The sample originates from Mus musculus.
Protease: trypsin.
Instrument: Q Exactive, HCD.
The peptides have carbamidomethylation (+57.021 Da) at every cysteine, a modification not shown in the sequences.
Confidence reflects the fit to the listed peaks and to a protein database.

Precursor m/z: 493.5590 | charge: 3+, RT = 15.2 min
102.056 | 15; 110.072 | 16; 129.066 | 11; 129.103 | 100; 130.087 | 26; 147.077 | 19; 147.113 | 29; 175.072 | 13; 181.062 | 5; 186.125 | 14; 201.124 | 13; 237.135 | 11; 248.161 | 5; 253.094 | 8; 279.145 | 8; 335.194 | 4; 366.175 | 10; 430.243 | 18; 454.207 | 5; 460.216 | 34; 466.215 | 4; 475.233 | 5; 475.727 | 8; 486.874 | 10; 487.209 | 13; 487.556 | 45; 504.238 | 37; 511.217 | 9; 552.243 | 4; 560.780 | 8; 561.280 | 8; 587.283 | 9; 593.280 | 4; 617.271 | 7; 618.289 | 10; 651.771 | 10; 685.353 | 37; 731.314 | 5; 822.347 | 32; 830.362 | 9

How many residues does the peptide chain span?
Peptide length = 14 residues.

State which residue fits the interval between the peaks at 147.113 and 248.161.
Gap: 101.048 | Match: threonine (T) | Residue mass: 101.048

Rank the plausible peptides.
{"QDDLGKGGN[+0.9840]EESTK": "95%"}

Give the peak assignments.
147.113: y1
248.161: y2
335.194: y3
593.280: y5
822.347: y8
475.727: y9++
504.238: y10++
560.780: y11++
618.289: y12++
129.103: y1-H2O
130.087: y1-NH3
511.217: b5-H2O
487.556: precursor-H2O+++
102.056: imm E
561.280: y11++ isotope